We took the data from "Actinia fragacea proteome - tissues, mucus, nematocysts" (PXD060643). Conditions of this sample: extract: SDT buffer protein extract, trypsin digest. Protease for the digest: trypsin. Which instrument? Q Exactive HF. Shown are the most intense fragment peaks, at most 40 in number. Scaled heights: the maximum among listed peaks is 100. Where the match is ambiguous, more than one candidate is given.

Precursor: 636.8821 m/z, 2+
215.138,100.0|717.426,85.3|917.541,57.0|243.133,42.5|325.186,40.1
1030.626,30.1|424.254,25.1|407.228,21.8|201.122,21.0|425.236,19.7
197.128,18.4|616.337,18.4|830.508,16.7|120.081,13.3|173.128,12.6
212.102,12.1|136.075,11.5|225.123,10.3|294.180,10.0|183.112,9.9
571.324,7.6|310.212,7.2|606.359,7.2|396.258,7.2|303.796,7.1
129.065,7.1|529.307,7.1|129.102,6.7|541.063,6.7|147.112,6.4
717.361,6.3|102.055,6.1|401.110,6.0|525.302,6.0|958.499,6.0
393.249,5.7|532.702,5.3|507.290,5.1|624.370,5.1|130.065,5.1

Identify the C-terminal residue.
Lysine, i.e. K.

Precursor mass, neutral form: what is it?
1271.750 Da, obtained as 2 × (m/z − 1.00728).

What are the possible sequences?
1. EIISLPNLVFK: 0.98

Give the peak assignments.
102.055: a1 | 120.081: imm F | 129.102: y1-H2O | 147.112: y1 | 173.128: int IS-CO | 183.112: int IS-H2O | 201.122: int IS | 212.102: int PN | 215.138: a2 | 225.123: b2-H2O | 243.133: b2 | 294.180: y2 | 325.186: int LPN | 393.249: y3 | 424.254: int PNLV | 425.236: b4-H2O | 571.324: int PNLVF | 717.426: y6 | 830.508: y7 | 917.541: y8 | 1030.626: y9

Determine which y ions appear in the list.
y1, y2, y3, y6, y7, y8 and y9.

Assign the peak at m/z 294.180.
What appears at m/z 294.180 is y2, namely the last 2 residues (FK), charge 1+.

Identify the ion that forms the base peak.
Identity of m/z 215.138: a2 - the first 2 residues (EI), charge 1+, minus CO.